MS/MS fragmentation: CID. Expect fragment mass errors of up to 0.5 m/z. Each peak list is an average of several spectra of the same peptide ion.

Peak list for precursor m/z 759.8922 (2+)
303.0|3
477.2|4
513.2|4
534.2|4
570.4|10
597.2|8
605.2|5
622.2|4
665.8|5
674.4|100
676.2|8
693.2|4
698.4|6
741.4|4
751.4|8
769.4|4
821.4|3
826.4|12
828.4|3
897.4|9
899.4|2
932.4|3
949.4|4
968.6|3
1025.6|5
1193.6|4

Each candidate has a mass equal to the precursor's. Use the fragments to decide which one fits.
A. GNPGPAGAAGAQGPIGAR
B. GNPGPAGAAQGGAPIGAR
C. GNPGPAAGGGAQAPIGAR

Select A (GNPGPAGAAGAQGPIGAR). Matched b and y ion counts: 16 for A, 13 for B and 8 for C.

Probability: 0.99
Peak identities:
674.4 y16^2+
826.4 y9
570.4 y6
897.4 y10
676.2 b9-NH3
597.2 y14^2+
698.4 y7
1025.6 y12
605.2 b8-NH3
1193.6 y14
949.4 b12
534.2 b7-NH3
693.2 b9
769.4 y8
477.2 b6-NH3
622.2 b8
968.6 y11
932.4 b12-NH3
303.0 y3
821.4 b11